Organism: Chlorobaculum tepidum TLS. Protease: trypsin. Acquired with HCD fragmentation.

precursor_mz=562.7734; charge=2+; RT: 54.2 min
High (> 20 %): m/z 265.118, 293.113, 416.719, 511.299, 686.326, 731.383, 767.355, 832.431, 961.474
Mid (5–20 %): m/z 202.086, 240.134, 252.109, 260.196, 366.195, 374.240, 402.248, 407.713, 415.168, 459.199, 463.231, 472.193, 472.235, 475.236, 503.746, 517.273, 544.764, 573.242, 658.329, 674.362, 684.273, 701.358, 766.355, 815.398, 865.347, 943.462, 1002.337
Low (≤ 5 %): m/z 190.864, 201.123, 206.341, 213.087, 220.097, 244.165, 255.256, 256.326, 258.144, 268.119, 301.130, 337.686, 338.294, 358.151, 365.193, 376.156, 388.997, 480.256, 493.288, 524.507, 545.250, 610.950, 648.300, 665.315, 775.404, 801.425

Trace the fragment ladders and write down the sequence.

Neutral mass 1123.532 Da (precursor m/z 562.7734, 2+).

y series, read from the C-terminus, starting from water plus a proton (19.018):
y2 260.196: +241.178 = possibly K + L/I
y3 374.240: +114.044 = N
y4 511.299: +137.059 = H
y5 674.362: +163.063 = Y
y6 731.383: +57.021 = G
y7 832.431: +101.048 = T
y8 961.474: +129.043 = E
Between the last y ion and the whole peptide (MH+): 163.07 = Y

In the b series, reading runs from the N-terminus and begins at a proton (1.007):
b2 293.113: +292.106 = possibly E + Y
b ion 865.347: +572.234 = an unassigned stretch
The whole peptide (MH+ - H2O) lies 241.18 above the last b ion, matching possibly K + L/I

These steps get as far as YETGYHN[241.178], leaving the gaps open.

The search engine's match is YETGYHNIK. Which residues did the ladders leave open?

Gap 241.178 -> IK (241.179)
The peptide's calculated mass is 1123.530 Da.

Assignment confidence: 0.99
Identified fragments:
260.20: y2
374.24: y3
511.30: y4
674.36: y5
337.69: y5++
731.38: y6
366.20: y6++
832.43: y7
416.72: y7++
961.47: y8
293.11: b2
376.16: b6++
865.35: b7
493.29: y4-H2O
815.40: y7-NH3
407.71: y7-H2O++
943.46: y8-H2O
472.24: y8-H2O++
265.12: a2
252.11: internal-HN
301.13: internal-YH
358.15: internal-GYH
365.19: internal-HNI
459.20: internal-TGYH
472.19: internal-GYHN